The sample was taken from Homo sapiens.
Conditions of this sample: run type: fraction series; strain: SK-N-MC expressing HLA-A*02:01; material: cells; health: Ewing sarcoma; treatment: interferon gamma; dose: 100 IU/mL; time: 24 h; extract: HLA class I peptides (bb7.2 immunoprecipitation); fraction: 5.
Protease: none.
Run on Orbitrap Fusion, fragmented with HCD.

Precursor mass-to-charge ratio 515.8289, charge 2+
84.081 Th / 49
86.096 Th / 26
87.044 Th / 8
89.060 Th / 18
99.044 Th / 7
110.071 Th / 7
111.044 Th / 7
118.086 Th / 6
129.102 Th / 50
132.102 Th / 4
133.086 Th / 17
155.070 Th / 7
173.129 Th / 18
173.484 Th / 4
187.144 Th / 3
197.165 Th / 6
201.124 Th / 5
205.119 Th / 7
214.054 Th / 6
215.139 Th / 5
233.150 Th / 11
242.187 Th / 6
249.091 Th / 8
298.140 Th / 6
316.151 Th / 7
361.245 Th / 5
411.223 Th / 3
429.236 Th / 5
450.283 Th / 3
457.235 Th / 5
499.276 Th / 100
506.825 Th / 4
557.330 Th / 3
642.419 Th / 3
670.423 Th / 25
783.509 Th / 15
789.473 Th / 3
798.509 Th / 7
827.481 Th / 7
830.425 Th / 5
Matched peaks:
  132.102 y1 +L
  233.150 y2 +T
  361.245 y3 +K
  789.473 y7
  242.187 b2 +KL
  557.330 b5 +DSL
  798.509 b7 +LK
  450.283 b8²⁺ +T
  215.139 y2-H2O
  506.825 precursor-H2O²⁺
  298.140 LDS-H2O internal
  316.151 LDS internal
  429.236 LDSL internal
  84.081 Imm-K-NH3
  86.096 Imm-L/I
Candidate: KLDSLLKTL [0.95]
Molecular formula: C47H87N11O14
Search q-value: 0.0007
Protein match: Diacylglycerol kinase delta (DGKD, Q16760)
Taxon: Homo sapiens
Neutral mass: 1029.643 Da
Order not shown by the fragments: K1-L2, D3-L5